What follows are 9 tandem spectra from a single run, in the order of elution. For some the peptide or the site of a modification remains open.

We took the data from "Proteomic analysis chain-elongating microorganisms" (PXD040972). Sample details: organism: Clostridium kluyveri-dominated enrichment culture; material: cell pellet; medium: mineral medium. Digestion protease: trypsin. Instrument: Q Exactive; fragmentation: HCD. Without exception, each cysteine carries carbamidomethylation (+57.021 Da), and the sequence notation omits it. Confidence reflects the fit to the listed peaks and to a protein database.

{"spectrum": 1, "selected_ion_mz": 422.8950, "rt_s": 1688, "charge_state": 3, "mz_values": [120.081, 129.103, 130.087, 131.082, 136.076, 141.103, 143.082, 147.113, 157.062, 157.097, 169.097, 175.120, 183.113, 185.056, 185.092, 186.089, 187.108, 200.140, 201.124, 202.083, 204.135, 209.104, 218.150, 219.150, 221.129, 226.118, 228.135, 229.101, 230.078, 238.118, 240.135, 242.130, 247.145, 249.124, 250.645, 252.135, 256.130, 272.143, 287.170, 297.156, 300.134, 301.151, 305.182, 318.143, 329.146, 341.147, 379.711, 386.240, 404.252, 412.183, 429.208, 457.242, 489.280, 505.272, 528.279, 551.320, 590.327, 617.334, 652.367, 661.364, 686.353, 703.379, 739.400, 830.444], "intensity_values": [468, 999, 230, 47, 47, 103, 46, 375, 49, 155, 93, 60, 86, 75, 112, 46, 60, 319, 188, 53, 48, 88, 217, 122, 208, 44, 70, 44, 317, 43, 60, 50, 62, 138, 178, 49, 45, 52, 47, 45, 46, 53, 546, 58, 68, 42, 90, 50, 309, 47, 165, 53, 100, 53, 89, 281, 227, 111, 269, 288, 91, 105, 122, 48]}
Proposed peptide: AKNN[Deamidated]VSTFVSAK
Confidence in the match: uncertain
Could also be: AKN[Deamidated]NVSTFVSAK [uncertain]
The site of the modification is ambiguous.
Labelled peaks, taking the likeliest candidate:
| m/z | ion |
|---|---|
| 129.103 | y1-H2O |
| 305.182 | y3 |
| 120.081 | F immonium |
| 147.113 | y1 |
| 200.140 | b2 |
| 230.078 | internal-NN[Deamidated] |
| 404.252 | y4 |
| 551.320 | y5 |
| 652.367 | y6 |
| 130.087 | y1-NH3 |
| 218.150 | y2 |
| 221.129 | internal-TF-CO |
| 201.124 | y2-NH3 |
| 429.208 | b4 |
| 249.124 | internal-TF |
| 219.150 | internal-FV-CO |
| 739.400 | y7 |
| 169.097 | internal-VS-H2O |
| 528.279 | b5 |
| 183.113 | b2-NH3 |
| 329.146 | internal-NN[Deamidated]V |
| 247.145 | internal-FV |
| 187.108 | internal-VS |
| 202.083 | internal-NN[Deamidated]-CO |
| 457.242 | internal-KNN[Deamidated]V |
| 386.240 | y4-H2O |
| 412.183 | b4-NH3 |
| 287.170 | y3-H2O |
| 297.156 | b3-NH3 |
| 256.130 | b5-NH3 2+ |

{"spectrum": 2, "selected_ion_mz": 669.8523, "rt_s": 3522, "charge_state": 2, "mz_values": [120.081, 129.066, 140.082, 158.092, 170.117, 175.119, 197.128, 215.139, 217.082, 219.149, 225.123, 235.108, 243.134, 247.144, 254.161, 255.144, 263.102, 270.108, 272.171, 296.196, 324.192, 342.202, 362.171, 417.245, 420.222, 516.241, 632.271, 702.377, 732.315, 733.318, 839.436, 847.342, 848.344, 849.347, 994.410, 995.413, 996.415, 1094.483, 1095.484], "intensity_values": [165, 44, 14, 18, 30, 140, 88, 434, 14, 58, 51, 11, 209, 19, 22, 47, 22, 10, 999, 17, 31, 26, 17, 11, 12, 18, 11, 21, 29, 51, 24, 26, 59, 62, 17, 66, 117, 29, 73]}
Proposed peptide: unidentified

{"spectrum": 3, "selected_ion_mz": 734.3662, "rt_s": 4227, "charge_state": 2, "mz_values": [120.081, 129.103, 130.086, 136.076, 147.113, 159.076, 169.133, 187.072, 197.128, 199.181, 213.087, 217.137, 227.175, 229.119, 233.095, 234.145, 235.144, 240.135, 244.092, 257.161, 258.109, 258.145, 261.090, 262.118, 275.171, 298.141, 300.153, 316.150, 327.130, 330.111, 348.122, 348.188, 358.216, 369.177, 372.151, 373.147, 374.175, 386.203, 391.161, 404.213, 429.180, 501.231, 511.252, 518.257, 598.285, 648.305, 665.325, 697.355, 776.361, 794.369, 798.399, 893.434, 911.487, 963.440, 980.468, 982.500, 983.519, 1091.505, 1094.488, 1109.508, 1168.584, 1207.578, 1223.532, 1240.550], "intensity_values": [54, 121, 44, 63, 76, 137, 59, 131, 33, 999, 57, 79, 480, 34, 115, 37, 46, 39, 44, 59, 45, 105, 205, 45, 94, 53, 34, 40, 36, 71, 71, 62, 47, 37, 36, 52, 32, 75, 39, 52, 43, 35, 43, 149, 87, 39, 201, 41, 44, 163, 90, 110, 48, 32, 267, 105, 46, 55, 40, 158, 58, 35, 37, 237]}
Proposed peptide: IIMESVEFNEQK isolated at M+1
Confidence in the match: secure
Bonds covered: 10 of 11
Labelled peaks:
| m/z | ion |
|---|---|
| 199.181 | a2 |
| 227.175 | b2 |
| 980.468 | y8 |
| 1240.550 | y10 |
| 261.090 | internal-ME |
| 665.325 | y5 |
| 794.369 | y6 |
| 1109.508 | y9 |
| 518.257 | y4 |
| 129.103 | y1-H2O |
| 233.095 | internal-ME-CO |
| 893.434 | y7 |
| 258.145 | y2-NH3 |
| 275.171 | y2 |
| 147.113 | y1 |
| 386.203 | y3-H2O |
| 348.122 | internal-MES |
| 330.111 | internal-MES-H2O |
| 257.161 | y2-H2O |
| 1091.505 | y9-H2O |
| 120.081 | F immonium |
| 298.141 | internal-ESV-H2O |
| 404.213 | y3 |
| 358.216 | b3 |
| 258.109 | internal-EQ |
| 262.118 | internal-FN |
| 130.086 | y1-NH3 |
| 776.361 | y6-H2O |
| 244.092 | internal-NE |
| 316.150 | internal-ESV |
| 648.305 | y5-NH3 |
| 391.161 | internal-EFN |
| 1223.532 | y10-NH3 |
| 372.151 | internal-NEQ |
| 501.231 | y4-NH3 |
| 229.119 | internal-VE |
| 963.440 | y8-NH3 |
| 374.175 | internal-IME |

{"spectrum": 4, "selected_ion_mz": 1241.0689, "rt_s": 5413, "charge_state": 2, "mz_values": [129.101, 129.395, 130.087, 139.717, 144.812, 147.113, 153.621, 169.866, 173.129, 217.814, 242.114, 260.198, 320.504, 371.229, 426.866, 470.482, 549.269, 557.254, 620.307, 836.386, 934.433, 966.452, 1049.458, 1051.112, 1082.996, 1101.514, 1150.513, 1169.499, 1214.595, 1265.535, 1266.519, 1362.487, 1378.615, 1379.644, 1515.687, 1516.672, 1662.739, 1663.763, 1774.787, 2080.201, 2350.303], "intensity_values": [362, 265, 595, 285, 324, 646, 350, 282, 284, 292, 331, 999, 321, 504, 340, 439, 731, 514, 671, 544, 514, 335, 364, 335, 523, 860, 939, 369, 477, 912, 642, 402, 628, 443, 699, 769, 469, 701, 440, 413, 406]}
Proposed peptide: VTN[Deamidated]TSALEFHIDTDEANACEIK isolated at M+2
Confidence in the match: probable
Bonds covered: 11 of 21
Labelled peaks:
| m/z | ion |
|---|---|
| 260.198 | y2 |
| 1150.513 | y10 |
| 1265.535 | y11 |
| 1101.514 | b10 |
| 549.269 | y4 |
| 1515.687 | y13 |
| 620.307 | y5 |
| 147.113 | y1 |
| 1378.615 | y12 |
| 130.087 | y1-NH3 |
| 557.254 | b6-H2O |
| 934.433 | y8 |
| 371.229 | y3-H2O |
| 1214.595 | b11 |
| 1662.739 | y14 |
| 1774.787 | y15-NH3 |
| 1049.458 | y9 |
| 129.101 | y1-H2O |
| 173.129 | a2 |

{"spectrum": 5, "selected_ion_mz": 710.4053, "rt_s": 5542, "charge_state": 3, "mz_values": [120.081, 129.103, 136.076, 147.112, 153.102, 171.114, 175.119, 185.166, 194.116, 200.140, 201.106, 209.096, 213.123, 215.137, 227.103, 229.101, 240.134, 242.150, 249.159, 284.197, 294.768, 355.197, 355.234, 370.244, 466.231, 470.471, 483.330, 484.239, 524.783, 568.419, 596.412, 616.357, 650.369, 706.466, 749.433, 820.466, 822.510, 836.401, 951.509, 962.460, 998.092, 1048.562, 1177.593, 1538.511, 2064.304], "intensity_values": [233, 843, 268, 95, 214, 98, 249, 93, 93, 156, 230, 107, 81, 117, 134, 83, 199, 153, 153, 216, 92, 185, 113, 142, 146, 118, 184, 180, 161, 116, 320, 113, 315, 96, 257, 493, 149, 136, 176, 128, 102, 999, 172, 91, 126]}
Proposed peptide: KAGILLPEKEPMAVTNFIR isolated at M+2
Confidence in the match: secure
Bonds covered: 12 of 18
Labelled peaks:
| m/z | ion |
|---|---|
| 1048.562 | y9 |
| 820.466 | y7 |
| 596.412 | b6 |
| 650.369 | y5 |
| 749.433 | y6 |
| 175.119 | y1 |
| 120.081 | b3-H2O 2+ |
| 201.106 | internal-PM-CO |
| 284.197 | internal-GIL |
| 240.134 | b3-NH3 |
| 355.197 | internal-PEK |
| 483.330 | b5 |
| 484.239 | internal-PEKE |
| 951.509 | y8 |
| 1177.593 | y10 |
| 524.783 | y9 2+ |
| 200.140 | b2 |
| 242.150 | internal-AGI |
| 822.510 | b8 |
| 370.244 | b4 |
| 227.103 | internal-PE |
| 568.419 | a6 |
| 355.234 | internal-AGIL |
| 171.114 | internal-GI |
| 229.101 | internal-PM |

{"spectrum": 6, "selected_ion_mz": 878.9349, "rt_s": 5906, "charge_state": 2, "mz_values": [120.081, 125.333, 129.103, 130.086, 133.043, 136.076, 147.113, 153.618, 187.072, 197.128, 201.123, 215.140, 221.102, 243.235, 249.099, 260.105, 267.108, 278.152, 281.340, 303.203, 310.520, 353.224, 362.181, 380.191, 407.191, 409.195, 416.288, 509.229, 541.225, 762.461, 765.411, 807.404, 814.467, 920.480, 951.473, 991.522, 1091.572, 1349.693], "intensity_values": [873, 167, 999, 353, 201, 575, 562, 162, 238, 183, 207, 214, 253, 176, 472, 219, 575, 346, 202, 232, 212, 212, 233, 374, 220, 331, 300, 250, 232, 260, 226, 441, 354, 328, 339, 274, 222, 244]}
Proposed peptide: KYDCVVAIGPMIMMK isolated at M+1
Confidence in the match: secure
Bonds covered: 7 of 14
Labelled peaks:
| m/z | ion |
|---|---|
| 129.103 | y1-H2O |
| 136.076 | Y immonium |
| 147.113 | y1 |
| 807.404 | y7 |
| 130.086 | y1-NH3 |
| 278.152 | y2 |
| 409.195 | y3 |
| 920.480 | y8 |
| 991.522 | y9 |
| 1349.693 | y12 |
| 407.191 | b3 |
| 133.043 | C(cam) immonium |

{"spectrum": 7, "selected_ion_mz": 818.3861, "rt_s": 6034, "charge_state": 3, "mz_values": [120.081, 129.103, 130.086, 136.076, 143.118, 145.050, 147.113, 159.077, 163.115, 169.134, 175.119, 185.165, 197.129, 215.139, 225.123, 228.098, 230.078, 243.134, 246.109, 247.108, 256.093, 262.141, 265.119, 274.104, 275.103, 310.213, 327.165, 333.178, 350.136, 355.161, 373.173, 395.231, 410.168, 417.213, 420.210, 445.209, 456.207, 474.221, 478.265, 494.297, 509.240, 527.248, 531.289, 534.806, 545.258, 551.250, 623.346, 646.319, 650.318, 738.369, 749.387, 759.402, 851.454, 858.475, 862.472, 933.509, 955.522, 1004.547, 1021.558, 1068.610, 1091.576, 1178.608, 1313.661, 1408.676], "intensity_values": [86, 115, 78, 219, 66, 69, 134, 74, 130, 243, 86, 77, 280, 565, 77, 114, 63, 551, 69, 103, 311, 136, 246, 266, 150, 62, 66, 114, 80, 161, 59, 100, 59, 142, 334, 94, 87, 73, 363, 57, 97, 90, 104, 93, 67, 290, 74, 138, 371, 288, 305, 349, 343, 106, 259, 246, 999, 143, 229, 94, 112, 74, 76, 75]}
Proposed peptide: DNFMTAEEAKEYGLIDEVFTK isolated at M+3
Confidence in the match: probable
Bonds covered: 9 of 20
Labelled peaks:
| m/z | ion |
|---|---|
| 851.454 | y7 |
| 738.369 | y6 |
| 1021.558 | y9 |
| 136.076 | Y immonium |
| 147.113 | y1 |
| 129.103 | y1-H2O |
| 395.231 | y3 |
| 120.081 | F immonium |
| 130.086 | y1-NH3 |
| 1313.661 | y11 |
| 623.346 | y5 |
| 230.078 | b2 |
| 494.297 | y4 |

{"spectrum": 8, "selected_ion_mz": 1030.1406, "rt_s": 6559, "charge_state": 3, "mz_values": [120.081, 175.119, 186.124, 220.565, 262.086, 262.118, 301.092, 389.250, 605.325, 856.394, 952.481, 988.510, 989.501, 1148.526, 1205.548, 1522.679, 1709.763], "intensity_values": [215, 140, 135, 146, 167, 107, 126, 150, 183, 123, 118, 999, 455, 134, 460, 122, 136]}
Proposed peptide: M[Oxidation]NPANAQKLMNFGMGCVGCPSAQSETLR isolated at M+3
Confidence in the match: favoured
Could also be: MNPANAQKLM[Oxidation]NFGMGCVGCPSAQSETLR isolated at M+3 [outside chance]
The site of the modification is ambiguous.
Labelled peaks, taking the likeliest candidate:
| m/z | ion |
|---|---|
| 988.510 | y9 |
| 1205.548 | y11 |
| 120.081 | F immonium |
| 605.325 | y5 |
| 262.086 | b2 |
| 389.250 | y3 |
| 175.119 | y1 |
| 1709.763 | y16 |
| 186.124 | y3-H2O 2+ |
| 1148.526 | y10 |
| 262.118 | internal-NF |

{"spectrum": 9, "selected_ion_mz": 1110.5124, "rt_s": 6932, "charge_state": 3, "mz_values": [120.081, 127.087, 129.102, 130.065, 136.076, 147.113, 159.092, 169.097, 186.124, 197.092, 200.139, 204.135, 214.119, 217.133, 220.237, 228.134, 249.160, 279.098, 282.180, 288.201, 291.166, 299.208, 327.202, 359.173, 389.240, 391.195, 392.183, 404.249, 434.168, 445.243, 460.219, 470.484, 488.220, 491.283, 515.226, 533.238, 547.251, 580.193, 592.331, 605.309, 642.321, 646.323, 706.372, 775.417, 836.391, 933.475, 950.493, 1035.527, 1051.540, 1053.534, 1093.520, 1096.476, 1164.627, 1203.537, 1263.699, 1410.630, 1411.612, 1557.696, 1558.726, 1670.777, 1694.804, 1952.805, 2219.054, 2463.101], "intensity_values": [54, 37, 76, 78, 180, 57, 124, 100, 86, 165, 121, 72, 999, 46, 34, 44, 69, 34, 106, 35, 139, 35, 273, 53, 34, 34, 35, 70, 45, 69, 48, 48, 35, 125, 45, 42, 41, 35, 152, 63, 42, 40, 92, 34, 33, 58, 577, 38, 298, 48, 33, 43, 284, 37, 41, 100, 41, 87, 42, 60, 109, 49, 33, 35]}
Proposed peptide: VNIYDDDAYNESHVEDWVITPFNTSLSGK isolated at M+1
Confidence in the match: favoured
Could also be: VNIYDDDAYN[Deamidated]ESHVEDWVITPFNTSLSGK [outside chance]
The extra dalton could be deamidation or an isotope peak.
Labelled peaks, taking the likeliest candidate:
| m/z | ion |
|---|---|
| 214.119 | b2 |
| 950.493 | y9 |
| 1051.540 | y10 |
| 1164.627 | y11 |
| 327.202 | b3 |
| 136.076 | Y immonium |
| 197.092 | b2-NH3 |
| 592.331 | y6 |
| 291.166 | y3 |
| 491.283 | y5 |
| 159.092 | W immonium |
| 200.139 | internal-NI-CO |
| 1410.630 | b24-H2O 2+ |
| 706.372 | y7 |
| 186.124 | a2 |
| 129.102 | y1-H2O |
| 204.135 | y2 |
| 404.249 | y4 |
| 933.475 | y9-NH3 |
| 147.113 | y1 |
| 120.081 | F immonium |
| 359.173 | internal-PFN |
| 460.219 | internal-TPFN |
| 228.134 | internal-NI |
| 1411.612 | y25-NH3 2+ |
| 547.251 | internal-PFNTS |
| 1263.699 | y12 |
| 299.208 | a3 |
| 392.183 | internal-IYD |
| 391.195 | internal-NIY |
| 279.098 | internal-YD |